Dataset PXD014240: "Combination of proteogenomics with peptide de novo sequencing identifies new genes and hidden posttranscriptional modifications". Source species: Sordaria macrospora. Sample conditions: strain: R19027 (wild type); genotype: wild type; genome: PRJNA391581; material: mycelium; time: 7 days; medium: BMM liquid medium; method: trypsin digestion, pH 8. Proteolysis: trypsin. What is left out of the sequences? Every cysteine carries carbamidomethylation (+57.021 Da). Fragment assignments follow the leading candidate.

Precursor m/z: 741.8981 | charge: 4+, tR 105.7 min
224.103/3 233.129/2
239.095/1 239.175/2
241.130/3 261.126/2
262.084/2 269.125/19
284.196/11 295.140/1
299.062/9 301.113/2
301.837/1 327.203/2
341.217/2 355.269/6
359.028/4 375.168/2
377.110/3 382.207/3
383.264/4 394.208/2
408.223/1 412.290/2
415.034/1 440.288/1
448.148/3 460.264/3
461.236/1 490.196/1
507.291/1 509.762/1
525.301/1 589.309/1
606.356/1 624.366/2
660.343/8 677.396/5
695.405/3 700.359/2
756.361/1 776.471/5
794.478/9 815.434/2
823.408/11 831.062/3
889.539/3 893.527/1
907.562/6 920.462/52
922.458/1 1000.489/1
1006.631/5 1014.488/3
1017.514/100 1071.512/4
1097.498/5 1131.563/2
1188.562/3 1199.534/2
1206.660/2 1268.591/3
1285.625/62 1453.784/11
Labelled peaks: 460.264 = y3 | 589.309 = y4 | 660.343 = y5 | 823.408 = y6 | 920.462 = y7 | 1017.514 = y8 | 1131.563 = y9 | 1188.562 = y10 | 1285.625 = y11 | 284.196 = b3 | 383.264 = b4 | 440.288 = b5 | 695.405 = b8 | 794.478 = b9 | 907.562 = b10 | 1006.631 = b11 | 1453.784 = b15 | 1000.489 = y8-NH3 | 1268.591 = y11-NH3 | 677.396 = b8-H2O | 776.471 = b9-H2O | 889.539 = b10-H2O | 355.269 = a4 | 412.290 = a5 | 233.129 = int M[+15.9949]I-CO | 261.126 = int M[+15.9949]I | 262.084 = int NM[+15.9949] | 269.125 = int PGN | 301.113 = int ADN | 327.203 = int GLVG | 375.168 = int NM[+15.9949]I | 377.110 = int DNM[+15.9949] | 382.207 = int LPGN | 448.148 = int ADNM[+15.9949] | 490.196 = int DNM[+15.9949]I
Top hit: LGLVGPGTVLVADNM[+15.9949]ILPGNPPYAEWVR [firm, 99%]
Modifications: oxidation on M15; Elemental formula: C136H214N34O38S; Mass error: +1.8 ppm; Share of listed intensity explained: 85%; Cleavages seen: 17 of 27; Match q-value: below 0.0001; Protein match: catechol O-methyltransferase (SMACR_03043, A0A8S8ZNT0); Position in protein: 185-212; Order not fixed by the main ion series: L1-L3, P6-T8, A12-M15, W26-R28